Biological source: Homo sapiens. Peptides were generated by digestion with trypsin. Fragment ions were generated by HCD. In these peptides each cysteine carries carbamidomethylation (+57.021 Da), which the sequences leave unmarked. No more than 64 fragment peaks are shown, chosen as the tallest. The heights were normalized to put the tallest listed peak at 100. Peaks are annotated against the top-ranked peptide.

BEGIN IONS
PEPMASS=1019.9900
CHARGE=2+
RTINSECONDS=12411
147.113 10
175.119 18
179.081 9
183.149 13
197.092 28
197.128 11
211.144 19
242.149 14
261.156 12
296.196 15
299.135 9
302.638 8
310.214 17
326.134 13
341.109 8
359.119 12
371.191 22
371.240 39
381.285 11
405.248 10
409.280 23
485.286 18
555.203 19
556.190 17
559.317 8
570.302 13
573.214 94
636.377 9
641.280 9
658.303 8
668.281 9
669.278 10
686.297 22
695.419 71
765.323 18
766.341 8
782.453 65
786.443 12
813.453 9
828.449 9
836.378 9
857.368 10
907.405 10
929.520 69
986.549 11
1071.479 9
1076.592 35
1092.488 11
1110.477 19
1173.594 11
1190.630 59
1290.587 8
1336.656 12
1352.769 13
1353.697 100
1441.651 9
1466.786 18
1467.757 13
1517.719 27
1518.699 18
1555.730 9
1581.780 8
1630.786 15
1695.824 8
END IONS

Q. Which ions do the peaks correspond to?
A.
mz,ion
175.119,y1
183.149,internal PL-CO
197.092,b2-H2O
197.128,internal PV
211.144,internal PL
326.134,b3-H2O
341.109,internal END-H2O
359.119,internal END
371.240,y3
485.286,y4
555.203,b5-H2O
556.190,b5-NH3
573.214,b5
658.303,a6
668.281,b6-H2O
669.278,b6-NH3
686.297,b6
695.419,y6
782.453,y7
929.520,y8
1076.592,y9
1110.477,b9
1173.594,y10-NH3
1190.630,y10
1336.656,y11-NH3
1353.697,y11
1466.786,y12

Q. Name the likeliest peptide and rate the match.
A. (+42.01)-ATENDIYNFFSPLNPVR [0.99]